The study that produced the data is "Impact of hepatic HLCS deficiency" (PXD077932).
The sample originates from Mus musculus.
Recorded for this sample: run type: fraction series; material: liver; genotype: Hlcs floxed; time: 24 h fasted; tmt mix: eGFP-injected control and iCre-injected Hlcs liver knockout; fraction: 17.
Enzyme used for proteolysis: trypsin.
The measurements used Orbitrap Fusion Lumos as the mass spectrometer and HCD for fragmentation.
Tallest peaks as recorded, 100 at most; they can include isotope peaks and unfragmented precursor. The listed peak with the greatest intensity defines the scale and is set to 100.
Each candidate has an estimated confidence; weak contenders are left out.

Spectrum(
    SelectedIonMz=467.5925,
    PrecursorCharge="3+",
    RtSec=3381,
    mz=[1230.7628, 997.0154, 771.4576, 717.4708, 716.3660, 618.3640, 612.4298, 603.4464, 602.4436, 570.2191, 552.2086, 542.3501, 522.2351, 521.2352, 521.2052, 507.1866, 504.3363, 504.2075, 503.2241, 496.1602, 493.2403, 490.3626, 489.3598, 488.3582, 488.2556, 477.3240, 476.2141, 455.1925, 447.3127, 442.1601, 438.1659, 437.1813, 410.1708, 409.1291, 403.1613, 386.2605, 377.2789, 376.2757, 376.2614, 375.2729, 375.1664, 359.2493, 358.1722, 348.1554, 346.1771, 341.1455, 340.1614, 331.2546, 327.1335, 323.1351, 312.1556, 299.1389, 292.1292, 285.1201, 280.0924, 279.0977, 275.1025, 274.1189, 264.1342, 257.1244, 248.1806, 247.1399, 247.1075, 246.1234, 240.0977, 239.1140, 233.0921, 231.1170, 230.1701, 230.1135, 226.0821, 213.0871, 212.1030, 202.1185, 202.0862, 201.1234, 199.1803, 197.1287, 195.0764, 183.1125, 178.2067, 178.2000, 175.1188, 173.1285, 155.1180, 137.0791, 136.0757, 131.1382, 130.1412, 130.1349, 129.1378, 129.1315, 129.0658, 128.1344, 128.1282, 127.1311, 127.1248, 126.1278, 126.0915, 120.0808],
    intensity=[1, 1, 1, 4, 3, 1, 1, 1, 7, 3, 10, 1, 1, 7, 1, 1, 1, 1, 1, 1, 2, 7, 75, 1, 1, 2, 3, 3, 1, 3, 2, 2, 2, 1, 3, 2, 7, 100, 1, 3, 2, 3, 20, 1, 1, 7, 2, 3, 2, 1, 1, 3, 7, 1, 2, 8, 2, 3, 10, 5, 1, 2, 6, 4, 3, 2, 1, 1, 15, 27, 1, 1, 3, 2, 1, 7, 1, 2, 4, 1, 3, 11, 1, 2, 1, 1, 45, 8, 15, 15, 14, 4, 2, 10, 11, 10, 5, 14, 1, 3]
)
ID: TQQYYDILK[+229.1629]
Reliability: almost certain, 99%
Mods: a TMT 6/10/11-plex tag on K9; Molecular formula: C62[13C]4H102N13[15N]O19; Monoisotopic mass: 1399.7550 Da; Explained intensity: 79%; Bond coverage: 7 of 8; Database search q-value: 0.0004; Order taken from the database: T1-Q2
Ions assigned: 126.1278 [reporter ion]; 127.1248 [reporter ion]; 127.1311 [reporter ion]; 128.1282 [reporter ion]; 128.1344 [reporter ion]; 129.1315 [reporter ion]; 129.1378 [reporter ion]; 130.1349 [reporter ion]; 130.1412 [reporter ion]; 131.1382 [reporter ion]; 136.0757 [Y immonium]; 137.0791 [Y immonium iso1]; 202.1185 [a2]; 212.1030 [b2-H2O]; 213.0871 [b2-NH3]; 230.1135 [b2]; 230.1701 [cleaved tag]; 231.1170 [b2 iso1]; 257.1244 [internal QQ]; 264.1342 [internal QY-CO]; 279.0977 [internal YD]; 292.1292 [internal QY]; 299.1389 [internal YY-CO]; 327.1335 [internal YY]; 340.1614 [b3-H2O]; 341.1455 [b3-NH3]; 358.1722 [b3]; 359.2493 [y1-NH3]; 376.2757 [y1]; 377.2789 [y1 iso1]; 442.1601 [internal YYD]; 455.1925 [internal QYY]; 489.3598 [y2]; 490.3626 [y2 iso1]; 493.2403 [a4]; 503.2241 [b4-H2O]; 504.2075 [b4-NH3]; 521.2352 [b4]; 522.2351 [b4 iso1]; 570.2191 [internal QYYD]; 602.4436 [y3]; 603.4464 [y3 iso1]; 717.4708 [y4]